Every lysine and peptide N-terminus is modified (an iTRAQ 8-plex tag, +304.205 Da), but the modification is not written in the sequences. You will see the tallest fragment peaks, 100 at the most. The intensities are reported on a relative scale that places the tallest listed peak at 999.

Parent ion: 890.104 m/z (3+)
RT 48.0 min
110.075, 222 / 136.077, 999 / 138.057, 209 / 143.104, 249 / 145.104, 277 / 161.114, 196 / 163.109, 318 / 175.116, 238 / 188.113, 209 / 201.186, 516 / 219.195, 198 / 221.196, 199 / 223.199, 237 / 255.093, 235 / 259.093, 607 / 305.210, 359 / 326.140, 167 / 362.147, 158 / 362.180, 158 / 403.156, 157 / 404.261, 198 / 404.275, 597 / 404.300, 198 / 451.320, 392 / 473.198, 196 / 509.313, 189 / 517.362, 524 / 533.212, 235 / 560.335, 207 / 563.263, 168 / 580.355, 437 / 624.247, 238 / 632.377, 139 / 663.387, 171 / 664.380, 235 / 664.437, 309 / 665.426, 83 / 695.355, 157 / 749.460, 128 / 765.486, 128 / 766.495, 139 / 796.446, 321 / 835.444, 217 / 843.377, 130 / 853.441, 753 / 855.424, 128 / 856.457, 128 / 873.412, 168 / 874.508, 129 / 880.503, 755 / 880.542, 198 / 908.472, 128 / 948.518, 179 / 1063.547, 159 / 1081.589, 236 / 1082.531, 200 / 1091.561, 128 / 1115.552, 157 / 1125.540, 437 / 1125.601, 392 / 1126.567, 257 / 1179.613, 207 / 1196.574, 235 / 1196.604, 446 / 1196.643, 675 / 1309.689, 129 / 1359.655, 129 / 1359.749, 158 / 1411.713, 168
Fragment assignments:
mz,ion
136.077,imm Y
880.503,b5
853.441,y5
1196.643,b8
404.275,b1
517.362,b2
580.355,y2
451.320,y1
1125.601,b7
796.446,y4
664.437,b3
1081.589,y7
835.444,y5-H2O
1179.613,b8-NH3
948.518,y6-H2O
1063.547,y7-H2O
1309.689,y9
765.486,b4
ID: VLFTDMNAYEVDLGTDEK
Confidence: confident, 99%
Other contenders: none
Modifications: only the fixed ones; Calculated monoisotopic mass: 2667.3563 Da; Explained intensity: 40%; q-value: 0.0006; Protein match: 20 kDa chaperonin-like (DS421_19g648330, A0A6B9V6B8); Species: Arachis hypogaea; Residues the ladder does not order: M6-N7, E10-V11, D12-L13, T15-D16

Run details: The analysed material came from Arachis hypogaea. The proteins were cleaved with trypsin. These spectra were measured on TripleTOF 5600.